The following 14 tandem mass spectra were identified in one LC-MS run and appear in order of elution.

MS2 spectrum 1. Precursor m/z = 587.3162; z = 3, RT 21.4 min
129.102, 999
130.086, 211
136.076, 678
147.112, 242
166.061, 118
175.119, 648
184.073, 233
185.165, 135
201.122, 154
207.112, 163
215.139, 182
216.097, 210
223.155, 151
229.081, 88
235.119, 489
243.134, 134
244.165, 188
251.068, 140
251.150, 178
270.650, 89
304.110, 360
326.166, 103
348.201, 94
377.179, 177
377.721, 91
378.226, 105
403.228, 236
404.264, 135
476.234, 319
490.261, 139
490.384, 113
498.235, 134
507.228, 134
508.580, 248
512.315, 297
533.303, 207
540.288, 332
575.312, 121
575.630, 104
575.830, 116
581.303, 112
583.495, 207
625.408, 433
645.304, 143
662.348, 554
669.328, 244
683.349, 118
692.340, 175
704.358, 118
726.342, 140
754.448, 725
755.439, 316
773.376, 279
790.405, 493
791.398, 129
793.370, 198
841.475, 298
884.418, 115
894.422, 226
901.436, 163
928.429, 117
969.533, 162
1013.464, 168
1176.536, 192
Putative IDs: {"IRLELESQQEETKR via the M+1 peak": 0.99}
Chemical formula: C73H127N23O27 | Source protein: FERM domain-containing protein (PMEA_00008696, A0AAU9WPV4) | Observed mass: 1758.927 Da (M+1 peak)
Matched peaks:
* 175.119 = y(1)
* 377.721 = b(6)++
* 378.226 = b(6)++ 13C
* 404.264 = y(3)
* 512.315 = b(4)
* 533.303 = y(4)
* 540.288 = b(9)-H2O++
* 581.303 = p-NH3+++
* 625.408 = b(5)
* 662.348 = y(5)
* 669.328 = b(11)-H2O++
* 754.448 = b(6)
* 773.376 = y(6)-NH3
* 790.405 = y(6)
* 841.475 = b(7)
* 901.436 = y(7)-NH3
* 969.533 = b(8)

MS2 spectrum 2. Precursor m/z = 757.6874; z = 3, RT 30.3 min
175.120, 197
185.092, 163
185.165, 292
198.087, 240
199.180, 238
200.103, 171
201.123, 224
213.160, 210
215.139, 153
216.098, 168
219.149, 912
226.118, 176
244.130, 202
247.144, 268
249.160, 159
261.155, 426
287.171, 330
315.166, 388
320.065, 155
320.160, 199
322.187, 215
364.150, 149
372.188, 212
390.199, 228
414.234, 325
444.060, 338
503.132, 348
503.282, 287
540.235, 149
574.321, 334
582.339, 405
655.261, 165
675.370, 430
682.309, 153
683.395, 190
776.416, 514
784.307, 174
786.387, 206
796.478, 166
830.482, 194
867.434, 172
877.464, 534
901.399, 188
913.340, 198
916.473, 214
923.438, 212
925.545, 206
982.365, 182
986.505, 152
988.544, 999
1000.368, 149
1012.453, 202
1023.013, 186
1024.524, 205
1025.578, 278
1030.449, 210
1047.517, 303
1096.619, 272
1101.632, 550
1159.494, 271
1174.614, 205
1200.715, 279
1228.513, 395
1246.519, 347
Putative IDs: {"FVSSDHLDEESFTTTALENK via the M+1 peak": 0.99}
Chemical formula: C98H148N24O38 | Observed mass: 2270.040 Da (M+1 peak)
Matched peaks:
* 219.149 = a(2)
* 244.130 = y(2)-NH3
* 247.144 = b(2)
* 261.155 = y(2)
* 364.150 = int(ESF)
* 372.188 = y(3)-H2O
* 390.199 = y(3)
* 503.282 = y(4)
* 574.321 = y(5)
* 675.370 = y(6)
* 776.416 = y(7)
* 786.387 = b(7)
* 877.464 = y(8)
* 901.399 = b(8)
* 1012.453 = y(18)++
* 1024.524 = y(9)
* 1030.449 = b(9)
* 1159.494 = b(10)
* 1228.513 = b(11)-H2O
* 1246.519 = b(11)

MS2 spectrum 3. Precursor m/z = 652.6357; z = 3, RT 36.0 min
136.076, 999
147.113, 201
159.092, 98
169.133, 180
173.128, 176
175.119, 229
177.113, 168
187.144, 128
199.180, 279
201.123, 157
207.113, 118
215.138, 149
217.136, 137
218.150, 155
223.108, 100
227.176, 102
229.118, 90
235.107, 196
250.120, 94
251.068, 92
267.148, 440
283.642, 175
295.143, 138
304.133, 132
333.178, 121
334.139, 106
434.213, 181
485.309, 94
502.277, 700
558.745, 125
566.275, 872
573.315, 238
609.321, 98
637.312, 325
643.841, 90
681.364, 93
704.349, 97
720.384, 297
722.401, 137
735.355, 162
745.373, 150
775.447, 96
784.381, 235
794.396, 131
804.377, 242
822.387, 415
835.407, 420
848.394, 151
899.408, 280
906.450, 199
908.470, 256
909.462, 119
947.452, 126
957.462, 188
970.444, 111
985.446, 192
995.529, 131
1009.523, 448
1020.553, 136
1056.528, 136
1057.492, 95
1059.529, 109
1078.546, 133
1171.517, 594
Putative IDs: {"NYRPGFSYADFAPM(+15.99)FR via the M+1 peak": 0.95}
Chemical formula: C91H123N23O24S | Observed mass: 1954.885 Da (M+1 peak)
Matched peaks:
* 136.076 = imm(Y)
* 175.119 = y(1)
* 250.120 = a(2)
* 283.642 = y(4)++
* 334.139 = int(ADF)
* 434.213 = b(3)
* 502.277 = y(4)-CH4SO
* 558.745 = y(9)-NH3++
* 566.275 = y(4)
* 573.315 = y(5)-CH4SO
* 637.312 = y(5)
* 720.384 = y(6)-CH4SO
* 735.355 = b(6)
* 784.381 = y(6)
* 794.396 = a(7)
* 804.377 = b(7)-H2O
* 822.387 = b(7)
* 835.407 = y(7)-CH4SO
* 899.408 = y(7)
* 906.450 = y(8)-CH4SO
* 957.462 = a(8)
* 970.444 = y(8)
* 985.446 = b(8)
* 1171.517 = b(10)

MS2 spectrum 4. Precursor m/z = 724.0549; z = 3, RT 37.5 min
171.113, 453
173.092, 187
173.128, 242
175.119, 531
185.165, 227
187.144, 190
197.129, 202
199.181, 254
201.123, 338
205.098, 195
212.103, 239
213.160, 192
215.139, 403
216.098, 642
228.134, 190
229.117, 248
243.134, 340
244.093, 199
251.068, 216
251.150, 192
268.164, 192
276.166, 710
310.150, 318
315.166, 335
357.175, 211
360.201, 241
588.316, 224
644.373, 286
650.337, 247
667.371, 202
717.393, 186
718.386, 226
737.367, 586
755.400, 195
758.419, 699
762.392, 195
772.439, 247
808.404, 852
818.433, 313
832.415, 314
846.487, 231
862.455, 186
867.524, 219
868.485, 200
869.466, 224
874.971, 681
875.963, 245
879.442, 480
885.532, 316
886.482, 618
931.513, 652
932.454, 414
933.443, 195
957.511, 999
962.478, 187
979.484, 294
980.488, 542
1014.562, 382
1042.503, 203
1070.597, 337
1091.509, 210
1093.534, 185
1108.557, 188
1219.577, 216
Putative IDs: {"SQVLELENELELQQQQIK via the M+1 peak": 0.90}
Chemical formula: C93H157N25O34 | Source protein: Uncharacterized protein (PMEA_00005546, A0AAU9WHA3) | Observed mass: 2169.143 Da (M+1 peak)
Matched peaks:
* 216.098 = b(2)
* 315.166 = b(3)
* 644.373 = y(5)
* 755.400 = y(6)-NH3
* 772.439 = y(6)
* 862.455 = y(14)-H2O++
* 868.485 = y(7)-NH3
* 885.532 = y(7)
* 1014.562 = y(8)
* 1042.503 = b(9)

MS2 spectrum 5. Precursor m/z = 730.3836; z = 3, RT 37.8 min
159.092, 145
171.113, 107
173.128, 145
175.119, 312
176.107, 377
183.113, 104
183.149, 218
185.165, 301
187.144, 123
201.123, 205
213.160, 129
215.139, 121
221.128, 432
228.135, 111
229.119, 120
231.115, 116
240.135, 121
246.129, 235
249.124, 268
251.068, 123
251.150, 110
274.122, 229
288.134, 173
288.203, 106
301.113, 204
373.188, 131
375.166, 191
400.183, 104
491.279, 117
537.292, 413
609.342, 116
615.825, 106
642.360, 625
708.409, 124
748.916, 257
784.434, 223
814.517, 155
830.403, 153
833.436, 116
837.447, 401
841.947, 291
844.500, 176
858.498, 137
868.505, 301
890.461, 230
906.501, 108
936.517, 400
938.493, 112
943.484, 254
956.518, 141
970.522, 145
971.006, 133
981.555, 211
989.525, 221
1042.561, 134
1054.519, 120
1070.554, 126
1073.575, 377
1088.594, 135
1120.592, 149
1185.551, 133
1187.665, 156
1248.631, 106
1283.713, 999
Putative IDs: {"FTGSIDAGGVPIHVEVITGYR via the M+1 peak": 0.99}
Chemical formula: C99H154N26O30 | Observed mass: 2188.129 Da (M+1 peak)
Matched peaks:
* 173.128 = int(SI-CO)
* 175.119 = y(1)
* 183.113 = int(SI-H2O)
* 185.165 = int(VI-CO)
* 187.144 = int(IT-CO)
* 201.123 = int(SI)
* 213.160 = int(VI)
* 215.139 = int(IT)
* 221.128 = a(2)
* 229.119 = int(ID)
* 231.115 = b(2)-H2O
* 249.124 = b(2)
* 251.150 = int(IH)
* 288.134 = b(3)-H2O
* 301.113 = int(DAGG)
* 375.166 = b(4)-H2O
* 537.292 = y(9)++
* 609.342 = y(5)
* 642.360 = y(11)++
* 708.409 = y(6)
* 748.916 = y(14)++
* 784.434 = y(15)++
* 833.436 = y(16)-NH3++
* 837.447 = y(7)
* 841.947 = y(16)++
* 936.517 = y(8)
* 970.522 = y(19)++
* 1073.575 = y(9)
* 1283.713 = y(11)

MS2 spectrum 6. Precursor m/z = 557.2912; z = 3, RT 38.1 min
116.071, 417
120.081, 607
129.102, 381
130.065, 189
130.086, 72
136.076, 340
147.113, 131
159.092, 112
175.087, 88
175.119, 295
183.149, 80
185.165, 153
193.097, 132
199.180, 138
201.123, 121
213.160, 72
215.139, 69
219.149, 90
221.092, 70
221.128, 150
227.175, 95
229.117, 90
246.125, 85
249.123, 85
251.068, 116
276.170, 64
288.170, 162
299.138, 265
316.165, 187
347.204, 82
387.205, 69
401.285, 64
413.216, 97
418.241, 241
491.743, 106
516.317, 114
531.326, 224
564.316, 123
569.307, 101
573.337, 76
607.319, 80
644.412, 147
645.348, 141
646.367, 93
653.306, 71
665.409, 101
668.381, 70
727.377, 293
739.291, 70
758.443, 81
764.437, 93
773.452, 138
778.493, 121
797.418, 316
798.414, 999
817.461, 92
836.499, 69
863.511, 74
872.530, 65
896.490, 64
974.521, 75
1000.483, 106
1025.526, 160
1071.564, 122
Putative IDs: {"LGQNPSPSELEDLIR via the M+2 peak": 0.90}
Chemical formula: C71H118N20O26 | Observed mass: 1668.852 Da (M+2 peak)
Matched peaks:
* 175.119 = y(1)
* 401.285 = y(3)
* 413.216 = b(4)
* 516.317 = y(4)
* 645.348 = y(5)
* 758.443 = y(6)
* 974.521 = y(8)
* 1071.564 = y(9)

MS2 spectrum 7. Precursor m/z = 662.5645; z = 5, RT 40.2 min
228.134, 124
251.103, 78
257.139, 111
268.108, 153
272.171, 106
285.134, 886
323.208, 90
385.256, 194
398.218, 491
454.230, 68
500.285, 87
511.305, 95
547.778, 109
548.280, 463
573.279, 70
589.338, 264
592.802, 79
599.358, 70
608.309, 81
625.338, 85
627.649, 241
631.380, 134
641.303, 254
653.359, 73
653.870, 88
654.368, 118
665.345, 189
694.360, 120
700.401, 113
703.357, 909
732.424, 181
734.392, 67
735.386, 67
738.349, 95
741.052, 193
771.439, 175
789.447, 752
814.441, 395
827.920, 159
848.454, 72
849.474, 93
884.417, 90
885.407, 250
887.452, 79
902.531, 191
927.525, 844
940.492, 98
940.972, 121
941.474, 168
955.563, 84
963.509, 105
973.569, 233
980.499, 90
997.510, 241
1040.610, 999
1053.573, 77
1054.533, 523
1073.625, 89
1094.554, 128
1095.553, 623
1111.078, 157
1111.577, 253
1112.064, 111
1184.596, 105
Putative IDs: {"AVEHGFPPKPSAIAHDPELNLLAIGTSNGLLK via the M+2 peak": 0.90}
Chemical formula: C150H240N40O44 | Observed mass: 3307.786 Da (M+2 peak)
Matched peaks:
* 323.208 = int(PPK)
* 454.230 = int(PELN)
* 627.649 = b(18)+++
* 631.380 = y(6)
* 641.303 = b(6)
* 665.345 = b(19)+++
* 703.357 = b(20)+++
* 732.424 = y(7)
* 741.052 = b(21)+++
* 771.439 = y(8)-H2O
* 789.447 = y(8)
* 827.920 = b(16)++
* 902.531 = y(9)
* 940.972 = b(18)++
* 941.474 = b(18)++ 13C
* 955.563 = y(10)-H2O
* 963.509 = b(9)
* 973.569 = y(10)
* 997.510 = b(19)++
* 1054.533 = b(20)++
* 1111.078 = b(21)++
* 1111.577 = b(21)++ 13C

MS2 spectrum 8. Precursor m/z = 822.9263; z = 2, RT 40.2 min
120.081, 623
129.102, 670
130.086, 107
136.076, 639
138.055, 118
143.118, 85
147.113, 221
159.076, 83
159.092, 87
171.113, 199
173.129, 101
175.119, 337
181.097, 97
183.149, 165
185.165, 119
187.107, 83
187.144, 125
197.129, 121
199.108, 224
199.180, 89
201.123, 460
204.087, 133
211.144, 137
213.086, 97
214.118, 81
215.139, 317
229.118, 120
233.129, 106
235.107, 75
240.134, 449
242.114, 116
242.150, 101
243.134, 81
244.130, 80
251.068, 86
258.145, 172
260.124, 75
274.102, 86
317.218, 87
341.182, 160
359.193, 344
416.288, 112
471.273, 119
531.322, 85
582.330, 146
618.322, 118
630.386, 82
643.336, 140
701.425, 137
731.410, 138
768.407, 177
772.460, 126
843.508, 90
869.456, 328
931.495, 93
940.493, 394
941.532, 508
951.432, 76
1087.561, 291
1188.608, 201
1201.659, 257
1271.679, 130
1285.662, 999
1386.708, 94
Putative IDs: {"GSITPTFATSVMYIR via the M+1 peak": 0.99}
Chemical formula: C74H118N18O22S | Observed mass: 1643.838 Da (M+1 peak)
Matched peaks:
* 120.081 = imm(F)
* 136.076 = imm(Y)
* 171.113 = int(TP-CO)
* 173.129 = int(SI-CO)
* 175.119 = y(1)
* 181.097 = int(TP-H2O)
* 187.107 = int(SV)
* 187.144 = int(IT-CO)
* 197.129 = int(IT-H2O)
* 199.108 = int(TP)
* 201.123 = int(SI)
* 215.139 = int(IT)
* 240.134 = b(3)-H2O
* 242.114 = int(ATS-H2O)
* 258.145 = b(3)
* 260.124 = int(ATS)
* 341.182 = b(4)-H2O
* 359.193 = b(4)
* 643.336 = y(11)++
* 768.407 = y(6)
* 869.456 = y(7)
* 940.493 = y(8)
* 1087.561 = y(9)
* 1188.608 = y(10)
* 1285.662 = y(11)
* 1386.708 = y(12)

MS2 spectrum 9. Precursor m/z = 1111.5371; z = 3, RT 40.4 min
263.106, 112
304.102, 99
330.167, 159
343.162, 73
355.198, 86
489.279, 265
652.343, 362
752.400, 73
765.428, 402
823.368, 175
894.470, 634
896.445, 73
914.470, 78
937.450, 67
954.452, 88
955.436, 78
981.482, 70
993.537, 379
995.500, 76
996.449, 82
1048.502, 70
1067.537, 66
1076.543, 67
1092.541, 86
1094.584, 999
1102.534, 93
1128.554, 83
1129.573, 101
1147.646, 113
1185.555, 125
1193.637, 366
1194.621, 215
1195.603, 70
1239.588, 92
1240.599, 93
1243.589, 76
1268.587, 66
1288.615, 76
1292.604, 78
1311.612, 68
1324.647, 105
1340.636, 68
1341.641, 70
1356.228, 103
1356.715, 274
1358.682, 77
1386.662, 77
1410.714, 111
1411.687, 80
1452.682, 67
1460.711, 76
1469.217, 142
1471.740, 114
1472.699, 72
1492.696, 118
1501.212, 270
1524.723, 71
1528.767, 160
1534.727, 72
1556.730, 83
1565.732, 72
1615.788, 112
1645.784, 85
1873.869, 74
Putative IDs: {"TVEPSGLLFHTQM(+15.99)GGGSSGDYVTVELYGGSLR via the M+2 peak": 0.85}
Chemical formula: C145H224N38O50S | Observed mass: 3331.589 Da (M+2 peak)
Matched peaks:
* 330.167 = b(3)
* 355.198 = int(PSGL)
* 489.279 = y(5)
* 652.343 = y(6)
* 765.428 = y(7)
* 894.470 = y(8)
* 937.450 = y(19)++
* 993.537 = y(9)
* 1094.584 = y(10)
* 1356.715 = y(12)
* 1452.682 = y(28)++
* 1469.217 = y(29)-CH4SO++
* 1471.740 = y(13)
* 1492.696 = y(29)-NH3++
* 1501.212 = y(29)++
* 1528.767 = y(14)
* 1556.730 = y(30)-H2O++
* 1565.732 = y(30)++
* 1615.788 = y(15)

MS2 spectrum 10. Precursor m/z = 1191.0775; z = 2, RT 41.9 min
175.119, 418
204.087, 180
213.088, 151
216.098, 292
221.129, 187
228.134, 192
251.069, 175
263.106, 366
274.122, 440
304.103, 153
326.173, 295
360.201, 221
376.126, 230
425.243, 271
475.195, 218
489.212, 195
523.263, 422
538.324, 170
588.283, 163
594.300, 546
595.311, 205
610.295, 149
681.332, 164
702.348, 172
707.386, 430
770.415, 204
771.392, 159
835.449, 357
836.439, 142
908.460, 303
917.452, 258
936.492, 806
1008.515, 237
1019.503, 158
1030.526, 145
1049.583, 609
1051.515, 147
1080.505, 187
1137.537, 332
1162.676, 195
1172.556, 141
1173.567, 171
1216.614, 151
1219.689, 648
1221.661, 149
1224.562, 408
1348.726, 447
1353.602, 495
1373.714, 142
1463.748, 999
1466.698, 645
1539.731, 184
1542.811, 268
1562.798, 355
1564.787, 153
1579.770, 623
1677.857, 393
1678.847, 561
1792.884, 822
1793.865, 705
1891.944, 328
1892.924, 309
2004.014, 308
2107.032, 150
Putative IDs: {"IC(+57.02)SQVDDVDEGLLTQLAYNAR via the M+1 peak": 0.99}
Chemical formula: C100H162N28O37S | Source protein: E1 ubiquitin-activating enzyme (PMEA_00002253, A0AAU9Y332) | Observed mass: 2380.140 Da (M+1 peak)
Matched peaks:
* 175.119 = y(1)
* 216.098 = int(SQ)
* 228.134 = int(QV)
* 274.122 = b(2)
* 360.201 = y(3)
* 475.195 = int(C(+57.02)SQV)
* 489.212 = b(4)
* 523.263 = y(4)
* 588.283 = b(5)
* 594.300 = y(5)
* 707.386 = y(6)
* 835.449 = y(7)
* 936.492 = y(8)
* 1049.583 = y(9)
* 1162.676 = y(10)
* 1219.689 = y(11)
* 1348.726 = y(12)
* 1463.748 = y(13)
* 1562.798 = y(14)
* 1677.857 = y(15)
* 1678.847 = y(15) 13C
* 1792.884 = y(16)
* 1891.944 = y(17)
* 2107.032 = y(19)

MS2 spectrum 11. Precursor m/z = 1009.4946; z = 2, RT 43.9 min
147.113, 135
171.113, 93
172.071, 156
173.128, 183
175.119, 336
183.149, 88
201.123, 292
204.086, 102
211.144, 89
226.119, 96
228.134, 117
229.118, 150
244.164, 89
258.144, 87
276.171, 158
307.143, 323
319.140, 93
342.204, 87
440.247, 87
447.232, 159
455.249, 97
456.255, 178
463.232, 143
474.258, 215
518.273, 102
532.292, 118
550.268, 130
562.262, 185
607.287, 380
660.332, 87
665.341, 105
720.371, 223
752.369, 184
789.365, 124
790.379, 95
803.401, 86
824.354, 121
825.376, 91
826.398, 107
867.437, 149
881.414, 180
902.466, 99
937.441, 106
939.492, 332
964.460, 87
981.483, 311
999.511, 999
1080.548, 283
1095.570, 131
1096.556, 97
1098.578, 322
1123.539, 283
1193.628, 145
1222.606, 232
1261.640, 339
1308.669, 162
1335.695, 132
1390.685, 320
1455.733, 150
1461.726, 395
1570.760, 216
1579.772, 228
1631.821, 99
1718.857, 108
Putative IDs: {"GNFKDFDIVNFLGSGVC(+57.02)K via the M+1 peak": 0.99}
Chemical formula: C91H137N23O27S | Observed mass: 2016.975 Da (M+1 peak)
Matched peaks:
* 147.113 = y(1)
* 172.071 = b(2)
* 258.144 = int(LGS)
* 307.143 = y(2)
* 319.140 = b(3)
* 447.232 = b(4)
* 463.232 = y(4)
* 550.268 = y(5)
* 562.262 = b(5)
* 607.287 = y(6)
* 720.371 = y(7)
* 824.354 = b(7)
* 867.437 = y(8)
* 937.441 = b(8)
* 964.460 = y(9)-NH3
* 981.483 = y(9)
* 1080.548 = y(10)
* 1193.628 = y(11)
* 1308.669 = y(12)
* 1455.733 = y(13)
* 1570.760 = y(14)

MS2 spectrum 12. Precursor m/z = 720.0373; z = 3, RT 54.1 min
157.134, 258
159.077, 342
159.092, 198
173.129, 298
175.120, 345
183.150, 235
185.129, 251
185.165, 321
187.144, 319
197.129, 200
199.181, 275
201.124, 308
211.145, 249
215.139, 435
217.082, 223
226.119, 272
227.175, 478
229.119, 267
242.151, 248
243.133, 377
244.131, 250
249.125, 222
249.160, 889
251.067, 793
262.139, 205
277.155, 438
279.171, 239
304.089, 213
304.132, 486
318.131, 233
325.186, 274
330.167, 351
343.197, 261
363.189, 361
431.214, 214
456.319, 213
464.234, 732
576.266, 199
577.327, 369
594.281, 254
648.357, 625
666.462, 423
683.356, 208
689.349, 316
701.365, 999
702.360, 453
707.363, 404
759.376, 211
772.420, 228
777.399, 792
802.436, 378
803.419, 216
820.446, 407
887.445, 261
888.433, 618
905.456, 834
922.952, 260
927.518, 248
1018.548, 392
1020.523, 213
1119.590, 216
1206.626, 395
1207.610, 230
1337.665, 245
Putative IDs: {"LYTSQ(+0.98)LLMSTLQEALTTDK via the M+1 peak": 0.90}
Chemical formula: C94H157N21O34S | Observed mass: 2157.090 Da (M+1 peak)
Matched peaks:
* 157.134 = int(AL-CO)
* 185.129 = int(AL)
* 187.144 = int(TL-CO)
* 197.129 = int(TL-H2O)
* 199.181 = int(LL-CO)
* 215.139 = int(TL)
* 217.082 = int(SQ(+0.98))
* 227.175 = int(LL)
* 242.151 = int(LQ)
* 243.133 = int(Q(+0.98)L)
* 244.131 = y(2)-H2O
* 249.160 = a(2)
* 262.139 = y(2)
* 277.155 = b(2)
* 318.131 = int(TSQ(+0.98))
* 325.186 = int(TLQ-H2O)
* 330.167 = int(SQ(+0.98)L)
* 343.197 = int(TLQ)
* 363.189 = y(3)
* 431.214 = int(TSQ(+0.98)L)
* 464.234 = y(4)
* 576.266 = b(5)-H2O
* 577.327 = y(5)
* 594.281 = b(5)
* 648.357 = y(6)
* 689.349 = b(6)-H2O
* 707.363 = b(6)
* 777.399 = y(7)
* 802.436 = b(7)-H2O
* 803.419 = b(7)-NH3
* 820.446 = b(7)
* 887.445 = y(8)-H2O
* 888.433 = y(8)-NH3
* 905.456 = y(8)
* 1018.548 = y(9)
* 1020.523 = b(9)-H2O
* 1119.590 = y(10)
* 1206.626 = y(11)
* 1337.665 = y(12)

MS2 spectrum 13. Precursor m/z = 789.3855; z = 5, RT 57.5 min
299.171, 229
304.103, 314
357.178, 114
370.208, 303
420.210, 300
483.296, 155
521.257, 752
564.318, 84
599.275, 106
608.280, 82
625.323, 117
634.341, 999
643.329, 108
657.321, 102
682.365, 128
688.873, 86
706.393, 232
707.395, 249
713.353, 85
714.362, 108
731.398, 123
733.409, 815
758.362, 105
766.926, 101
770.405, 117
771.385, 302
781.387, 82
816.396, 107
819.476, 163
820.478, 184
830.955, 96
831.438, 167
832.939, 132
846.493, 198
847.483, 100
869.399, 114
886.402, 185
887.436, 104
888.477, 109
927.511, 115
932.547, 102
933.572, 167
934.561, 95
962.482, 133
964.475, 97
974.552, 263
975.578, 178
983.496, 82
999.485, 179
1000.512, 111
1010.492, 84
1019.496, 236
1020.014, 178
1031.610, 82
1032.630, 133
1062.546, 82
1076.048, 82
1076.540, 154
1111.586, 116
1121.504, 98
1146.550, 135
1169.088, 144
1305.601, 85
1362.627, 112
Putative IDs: {"ALNALC(+57.02)DQLM(+15.99)SELQDALDDFETDKNVGAIVITGSEK via the M+3 peak": 0.85, "ALNALC(+57.02)DQLM(+15.99)SELQDALDDFETDKN(+0.98)VGAIVITGSEK via the M+2 peak": 0.10}
Chemical formula: C166H271N43O63S2 | Observed mass: 3941.891 Da (M+3 peak)
Matched peaks (best match):
* 299.171 = b(3)
* 357.178 = int(DQL)
* 370.208 = b(4)
* 420.210 = y(4)
* 483.296 = b(5)
* 521.257 = y(5)
* 625.323 = b(6)-H2O
* 634.341 = y(6)
* 643.329 = b(6)
* 707.395 = y(14)-NH3++
* 733.409 = y(7)
* 758.362 = b(7)
* 830.955 = y(16)++
* 846.493 = y(8)
* 869.399 = b(8)-NH3
* 886.402 = b(8)
* 974.552 = y(10)
* 999.485 = b(9)
* 1010.492 = y(19)-H2O++
* 1019.496 = y(19)++
* 1076.048 = y(20)++
* 1076.540 = y(20)++ 13C
* 1146.550 = b(10)
* 1169.088 = y(22)++
* 1362.627 = b(12)

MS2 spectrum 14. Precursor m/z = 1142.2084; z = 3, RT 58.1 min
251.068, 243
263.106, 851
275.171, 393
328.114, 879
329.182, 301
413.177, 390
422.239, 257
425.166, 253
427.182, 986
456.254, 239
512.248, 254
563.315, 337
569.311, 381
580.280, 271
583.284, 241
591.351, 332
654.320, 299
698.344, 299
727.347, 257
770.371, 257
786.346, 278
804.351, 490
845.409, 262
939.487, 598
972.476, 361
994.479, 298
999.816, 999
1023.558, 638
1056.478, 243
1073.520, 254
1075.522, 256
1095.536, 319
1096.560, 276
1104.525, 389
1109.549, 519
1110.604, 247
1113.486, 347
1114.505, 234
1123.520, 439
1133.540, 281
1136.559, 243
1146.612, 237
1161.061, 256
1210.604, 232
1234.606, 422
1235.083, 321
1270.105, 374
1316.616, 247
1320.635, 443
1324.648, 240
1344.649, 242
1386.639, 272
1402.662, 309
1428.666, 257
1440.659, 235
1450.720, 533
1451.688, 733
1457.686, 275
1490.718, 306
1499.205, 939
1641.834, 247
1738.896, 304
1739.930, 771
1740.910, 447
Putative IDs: {"VPDDPPYTAFLGNLSYDVDRDDIFEFFAGK via the M+1 peak": 0.90}
Chemical formula: C159H223N35O50 | Observed mass: 3423.603 Da (M+1 peak)
Matched peaks:
* 275.171 = y(3)
* 328.114 = int(PDD)
* 422.239 = y(4)
* 425.166 = int(PDDP)
* 427.182 = b(4)
* 569.311 = y(5)
* 698.344 = y(6)
* 845.409 = y(7)
* 1073.520 = y(9)
* 1104.525 = y(19)++
* 1161.061 = y(20)++
* 1234.606 = y(21)++
* 1270.105 = y(22)++
* 1320.635 = y(23)++
* 1344.649 = y(11)
* 1450.720 = y(25)++
* 1490.718 = y(26)-NH3++
* 1499.205 = y(26)++

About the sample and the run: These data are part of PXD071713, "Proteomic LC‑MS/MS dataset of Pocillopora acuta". The sample is from Pocillopora acuta. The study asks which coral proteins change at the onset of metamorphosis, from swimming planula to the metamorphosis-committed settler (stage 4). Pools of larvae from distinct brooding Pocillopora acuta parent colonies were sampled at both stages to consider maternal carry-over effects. Conditions of this sample: material: whole larvae (pool of 10); time: stage 4 settler. Proteins were proteolysed with trypsin. Peptides were fragmented with HCD and the spectra were recorded on Q Exactive HF.